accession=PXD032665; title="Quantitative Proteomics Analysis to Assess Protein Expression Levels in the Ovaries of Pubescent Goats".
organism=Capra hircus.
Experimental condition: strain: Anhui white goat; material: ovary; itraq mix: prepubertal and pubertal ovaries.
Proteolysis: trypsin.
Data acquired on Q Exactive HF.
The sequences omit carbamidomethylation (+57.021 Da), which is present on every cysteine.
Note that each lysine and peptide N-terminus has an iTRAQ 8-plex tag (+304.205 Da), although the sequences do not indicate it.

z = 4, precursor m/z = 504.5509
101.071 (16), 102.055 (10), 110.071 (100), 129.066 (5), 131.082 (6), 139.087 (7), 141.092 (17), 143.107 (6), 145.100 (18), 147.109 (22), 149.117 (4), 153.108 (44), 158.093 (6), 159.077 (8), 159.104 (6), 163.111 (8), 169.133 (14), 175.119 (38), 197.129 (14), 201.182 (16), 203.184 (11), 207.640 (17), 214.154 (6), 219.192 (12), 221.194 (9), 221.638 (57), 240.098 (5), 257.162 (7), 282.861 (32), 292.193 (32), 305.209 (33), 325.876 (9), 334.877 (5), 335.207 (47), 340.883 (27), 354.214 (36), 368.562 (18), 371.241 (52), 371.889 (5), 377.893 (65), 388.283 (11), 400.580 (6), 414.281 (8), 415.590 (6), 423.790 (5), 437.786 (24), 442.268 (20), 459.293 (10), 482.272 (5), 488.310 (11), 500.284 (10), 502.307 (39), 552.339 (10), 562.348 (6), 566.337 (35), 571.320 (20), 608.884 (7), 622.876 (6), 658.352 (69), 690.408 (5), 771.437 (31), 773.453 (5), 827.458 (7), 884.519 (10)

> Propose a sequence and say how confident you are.
HKEQLLSAEPVR
Estimated confidence: 99%

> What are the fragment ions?
110.07 is H immonium; 658.35 is y6; 377.89 is b4^3; 221.64 is b1^2; 371.24 is y3; 335.21 is b3^3; 502.31 is b3^2; 175.12 is y1; 354.21 is y3-NH3; 566.34 is b4^2; 305.21 is whole tag; 292.19 is b2^3; 771.44 is y7; 437.79 is b2^2; 571.32 is y5; 442.27 is b1; 101.07 is Q immonium; 169.13 is int PV-CO; 197.13 is int PV; 884.52 is y8; 500.28 is y4; 102.06 is E immonium; 414.28 is a1; 159.08 is int SA; 257.16 is y2-NH3; 415.59 is b5^3; 158.09 is y1-NH3; 622.88 is b5^2; 562.35 is int KE; 131.08 is int SA-CO; 482.27 is y4-H2O; 690.41 is int KEQ

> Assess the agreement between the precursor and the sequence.
m/z (calc) = 504.5519; error = -2.0 ppm.

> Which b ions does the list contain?
b1, b2, b3, b4 and b5.